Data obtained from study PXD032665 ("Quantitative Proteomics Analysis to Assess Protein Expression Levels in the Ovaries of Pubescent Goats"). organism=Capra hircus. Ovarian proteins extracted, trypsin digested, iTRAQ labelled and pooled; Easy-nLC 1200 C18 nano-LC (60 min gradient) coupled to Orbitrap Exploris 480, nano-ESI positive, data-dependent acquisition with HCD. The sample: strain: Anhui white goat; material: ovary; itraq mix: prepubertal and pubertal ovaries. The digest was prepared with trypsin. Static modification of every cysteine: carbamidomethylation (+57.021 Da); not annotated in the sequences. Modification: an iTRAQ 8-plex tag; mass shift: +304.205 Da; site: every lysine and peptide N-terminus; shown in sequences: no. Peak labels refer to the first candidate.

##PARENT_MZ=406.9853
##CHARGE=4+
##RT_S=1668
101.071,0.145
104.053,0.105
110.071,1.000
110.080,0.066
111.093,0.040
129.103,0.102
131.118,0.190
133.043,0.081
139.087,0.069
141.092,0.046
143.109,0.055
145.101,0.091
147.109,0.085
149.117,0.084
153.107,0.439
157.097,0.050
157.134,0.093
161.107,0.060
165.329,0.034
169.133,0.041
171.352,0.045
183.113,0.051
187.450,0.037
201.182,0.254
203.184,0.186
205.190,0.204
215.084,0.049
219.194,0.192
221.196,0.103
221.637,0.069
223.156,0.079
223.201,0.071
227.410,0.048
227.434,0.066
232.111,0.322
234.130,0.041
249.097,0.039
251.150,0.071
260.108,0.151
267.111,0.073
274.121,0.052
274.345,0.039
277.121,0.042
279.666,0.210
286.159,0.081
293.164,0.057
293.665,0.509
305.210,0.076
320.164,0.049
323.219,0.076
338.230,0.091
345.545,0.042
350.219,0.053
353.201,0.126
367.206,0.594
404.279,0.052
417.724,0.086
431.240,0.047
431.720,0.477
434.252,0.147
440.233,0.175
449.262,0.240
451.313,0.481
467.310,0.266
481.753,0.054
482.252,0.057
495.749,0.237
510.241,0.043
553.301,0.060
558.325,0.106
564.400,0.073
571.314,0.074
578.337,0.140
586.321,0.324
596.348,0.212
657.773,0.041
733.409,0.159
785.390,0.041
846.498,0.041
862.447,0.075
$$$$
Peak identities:
451.313 y1
564.400 y2
449.262 b2
586.321 b3
293.665 b3++
431.720 b5++
495.749 b6++
558.325 a3
101.071 imm. Q
110.071 imm. H
305.210 cleaved tag
Likeliest peptide: SGHFEQAIK
Confidence: very strong, 99%
PTMs: only the fixed ones; Calculated mass: 1623.9194 Da; Backbone bonds with an ion: 6 of 8; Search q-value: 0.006; Protein match: Spectrin beta chain (SPTBN1, A0A8C2XT25); Protein positions: 728-736; Residues the ladder does not order: S1-G2, F4-E5